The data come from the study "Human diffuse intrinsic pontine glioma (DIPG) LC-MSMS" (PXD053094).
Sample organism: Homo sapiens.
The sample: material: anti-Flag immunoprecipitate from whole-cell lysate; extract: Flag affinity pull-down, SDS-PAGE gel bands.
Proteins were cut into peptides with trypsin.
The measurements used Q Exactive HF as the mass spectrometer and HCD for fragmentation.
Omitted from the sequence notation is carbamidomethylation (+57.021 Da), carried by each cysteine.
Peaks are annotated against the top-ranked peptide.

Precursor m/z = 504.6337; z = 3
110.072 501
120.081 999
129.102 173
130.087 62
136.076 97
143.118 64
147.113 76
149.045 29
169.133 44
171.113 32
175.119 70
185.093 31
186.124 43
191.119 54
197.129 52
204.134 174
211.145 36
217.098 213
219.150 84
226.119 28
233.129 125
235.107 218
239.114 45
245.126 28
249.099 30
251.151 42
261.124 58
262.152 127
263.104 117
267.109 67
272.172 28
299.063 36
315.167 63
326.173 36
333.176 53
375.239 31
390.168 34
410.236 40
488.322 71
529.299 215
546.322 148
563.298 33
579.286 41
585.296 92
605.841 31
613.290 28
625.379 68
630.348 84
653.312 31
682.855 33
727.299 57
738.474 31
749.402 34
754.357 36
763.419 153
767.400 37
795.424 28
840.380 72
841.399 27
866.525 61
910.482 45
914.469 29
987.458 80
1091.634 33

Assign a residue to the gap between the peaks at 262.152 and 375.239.
Here the gap is 113.087, a match for leucine or isoleucine (L/I) with its residue mass of 113.084.

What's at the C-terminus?
R, arginine.

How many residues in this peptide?
13 residues.

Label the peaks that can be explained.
{"imm(H)": 110.072, "a2": 143.118, "b2": 171.113, "y1": 175.119, "y2-17": 245.126, "y2": 262.152, "y3": 375.239, "y10^3": 410.236, "y4": 488.322, "y9^2": 546.322, "y10-18^2": 605.841, "y5": 625.379, "y6": 738.474, "y7": 866.525, "y9": 1091.634}

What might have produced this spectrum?
  GLLHPQQLHLLSR - confident, 99%